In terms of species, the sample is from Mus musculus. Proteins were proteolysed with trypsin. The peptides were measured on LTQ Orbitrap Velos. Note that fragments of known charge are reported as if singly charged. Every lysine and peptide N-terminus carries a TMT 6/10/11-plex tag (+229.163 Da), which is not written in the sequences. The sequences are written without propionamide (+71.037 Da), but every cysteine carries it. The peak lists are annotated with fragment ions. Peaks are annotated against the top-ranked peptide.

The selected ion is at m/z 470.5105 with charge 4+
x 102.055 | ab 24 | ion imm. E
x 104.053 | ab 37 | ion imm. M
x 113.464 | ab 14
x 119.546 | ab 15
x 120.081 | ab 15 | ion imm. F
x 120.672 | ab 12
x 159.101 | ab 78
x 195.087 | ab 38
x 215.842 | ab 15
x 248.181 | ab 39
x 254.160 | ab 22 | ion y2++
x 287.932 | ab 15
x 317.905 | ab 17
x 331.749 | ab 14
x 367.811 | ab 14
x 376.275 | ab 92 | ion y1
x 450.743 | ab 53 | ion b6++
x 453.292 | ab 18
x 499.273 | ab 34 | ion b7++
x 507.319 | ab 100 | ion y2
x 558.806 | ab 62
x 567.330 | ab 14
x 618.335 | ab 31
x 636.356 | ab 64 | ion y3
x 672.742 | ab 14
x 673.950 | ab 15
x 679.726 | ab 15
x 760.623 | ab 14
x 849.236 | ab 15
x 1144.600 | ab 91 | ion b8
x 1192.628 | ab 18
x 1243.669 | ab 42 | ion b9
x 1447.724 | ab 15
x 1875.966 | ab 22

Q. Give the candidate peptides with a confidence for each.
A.
1) GHEFSIPFVEMK | very strong, 99%

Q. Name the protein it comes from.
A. Tenascin-R (Tnr, Q8BYI9), residues 1328 to 1339.

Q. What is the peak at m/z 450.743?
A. The ion b6++ accounts for m/z 450.743: the first 6 residues (GHEFSI), charge 2+.

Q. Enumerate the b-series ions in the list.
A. b6, b7, b8 and b9.

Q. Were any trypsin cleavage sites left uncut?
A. Zero missed sites.